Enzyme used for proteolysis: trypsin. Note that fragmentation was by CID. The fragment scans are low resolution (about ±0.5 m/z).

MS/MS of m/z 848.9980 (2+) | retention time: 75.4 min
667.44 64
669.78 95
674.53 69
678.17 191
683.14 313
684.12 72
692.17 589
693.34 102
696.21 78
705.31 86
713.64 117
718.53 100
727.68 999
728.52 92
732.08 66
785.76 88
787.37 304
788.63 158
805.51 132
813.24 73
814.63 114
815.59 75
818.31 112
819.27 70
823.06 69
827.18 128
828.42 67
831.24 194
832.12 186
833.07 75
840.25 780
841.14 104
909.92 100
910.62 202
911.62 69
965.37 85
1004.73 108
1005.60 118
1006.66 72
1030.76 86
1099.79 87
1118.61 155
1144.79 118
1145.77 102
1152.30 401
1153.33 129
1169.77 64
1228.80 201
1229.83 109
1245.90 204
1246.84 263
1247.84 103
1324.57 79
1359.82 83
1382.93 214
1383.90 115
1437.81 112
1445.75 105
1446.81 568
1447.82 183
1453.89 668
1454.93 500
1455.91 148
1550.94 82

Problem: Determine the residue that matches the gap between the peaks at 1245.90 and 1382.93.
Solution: Observed 137.03, residue mass 137.06, matched to histidine (H).

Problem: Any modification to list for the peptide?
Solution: No modifications to list.

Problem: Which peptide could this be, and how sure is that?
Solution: YAAVLLRPFLTHAPK (prob. 0.95)

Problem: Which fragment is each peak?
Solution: 692.17 b12++, 727.68 b13++, 732.08 y13++, 840.25 precursor-H2O++, 910.62 y8, 911.62 y8 iso1, 1144.79 b10, 1145.77 b10 iso1, 1228.80 b11-NH3, 1229.83 b11-NH3 iso1, 1245.90 b11, 1382.93 b12, 1383.90 b12 iso1, 1453.89 b13, 1454.93 b13 iso1, 1550.94 b14

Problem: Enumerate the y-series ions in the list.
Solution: y8 and y13.

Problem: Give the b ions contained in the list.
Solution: b10, b11, b12, b13 and b14.